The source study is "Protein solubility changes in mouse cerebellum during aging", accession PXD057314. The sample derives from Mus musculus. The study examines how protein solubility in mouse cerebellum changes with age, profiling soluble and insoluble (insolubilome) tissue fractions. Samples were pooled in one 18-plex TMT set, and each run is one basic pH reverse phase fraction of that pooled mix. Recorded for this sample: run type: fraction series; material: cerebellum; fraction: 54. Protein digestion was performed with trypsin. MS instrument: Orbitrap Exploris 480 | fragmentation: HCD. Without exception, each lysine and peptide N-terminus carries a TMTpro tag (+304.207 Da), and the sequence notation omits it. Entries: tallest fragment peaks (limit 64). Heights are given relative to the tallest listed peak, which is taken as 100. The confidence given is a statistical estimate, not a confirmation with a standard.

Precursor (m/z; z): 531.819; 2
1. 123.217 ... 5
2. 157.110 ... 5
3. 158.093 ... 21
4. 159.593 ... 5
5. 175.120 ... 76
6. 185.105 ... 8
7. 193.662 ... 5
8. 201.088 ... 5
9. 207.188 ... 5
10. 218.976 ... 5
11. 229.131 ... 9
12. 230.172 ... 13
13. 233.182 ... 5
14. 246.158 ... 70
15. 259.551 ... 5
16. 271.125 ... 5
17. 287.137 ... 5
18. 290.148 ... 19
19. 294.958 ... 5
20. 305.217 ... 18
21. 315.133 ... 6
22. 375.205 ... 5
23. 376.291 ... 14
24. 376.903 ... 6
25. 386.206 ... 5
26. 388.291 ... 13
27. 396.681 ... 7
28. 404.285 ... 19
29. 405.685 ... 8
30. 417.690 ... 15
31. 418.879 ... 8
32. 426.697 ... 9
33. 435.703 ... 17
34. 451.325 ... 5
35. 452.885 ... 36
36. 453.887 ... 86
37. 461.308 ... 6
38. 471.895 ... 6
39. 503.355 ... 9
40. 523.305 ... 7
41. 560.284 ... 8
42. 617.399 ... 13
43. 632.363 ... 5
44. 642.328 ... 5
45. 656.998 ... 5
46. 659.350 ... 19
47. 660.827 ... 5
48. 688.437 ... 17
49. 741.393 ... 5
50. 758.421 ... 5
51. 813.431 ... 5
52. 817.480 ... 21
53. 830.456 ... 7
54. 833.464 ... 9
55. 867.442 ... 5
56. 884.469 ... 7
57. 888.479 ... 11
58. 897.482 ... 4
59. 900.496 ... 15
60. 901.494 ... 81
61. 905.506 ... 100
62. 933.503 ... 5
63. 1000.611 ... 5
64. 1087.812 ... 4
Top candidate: VVGGAEAR, 0.99
Modifications: only the fixed ones
Elemental formula: C39[13C]7H80N12[15N]2O14
Intensity explained: 36%
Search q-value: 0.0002
Protein match: Chymotrypsin-like elastase family member 1 (Cela1, Q91X79)
Protein's organism: Mus musculus
Stretches of unproven order: none
Explained peaks: 175.120 = y1 | 246.158 = y2 | 375.205 = y3 | 560.284 = y6 | 659.350 = y7 | 404.285 = b1 | 503.355 = b2 | 617.399 = b4 | 688.437 = b5 | 817.480 = b6 | 157.110 = y1-H2O | 158.093 = y1-NH3 | 229.131 = y2-NH3 | 642.328 = y7-NH3 | 376.291 = a1 | 523.305 = precursor-NH3 2+ | 315.133 = internal GGAE | 305.217 = intact tag